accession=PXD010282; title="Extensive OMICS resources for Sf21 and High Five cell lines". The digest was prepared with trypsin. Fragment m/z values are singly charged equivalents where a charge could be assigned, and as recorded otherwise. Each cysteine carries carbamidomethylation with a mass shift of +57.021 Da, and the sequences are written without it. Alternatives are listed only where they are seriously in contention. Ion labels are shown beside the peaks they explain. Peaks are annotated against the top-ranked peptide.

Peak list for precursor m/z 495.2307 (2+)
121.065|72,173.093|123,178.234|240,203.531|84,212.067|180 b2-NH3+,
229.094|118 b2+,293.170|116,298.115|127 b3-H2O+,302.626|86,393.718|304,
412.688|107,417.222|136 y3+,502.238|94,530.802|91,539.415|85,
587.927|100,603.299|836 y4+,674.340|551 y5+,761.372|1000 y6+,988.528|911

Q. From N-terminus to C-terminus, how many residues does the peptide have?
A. 8 residues long.

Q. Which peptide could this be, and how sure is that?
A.
* NNSAWNQR	confident, 99%

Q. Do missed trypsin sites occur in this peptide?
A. Missed sites: 0.

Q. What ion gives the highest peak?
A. You are looking at y6+ at m/z 761.372, which corresponds to the last 6 residues (SAWNQR), charge 1+.

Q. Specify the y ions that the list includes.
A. y3, y4, y5 and y6.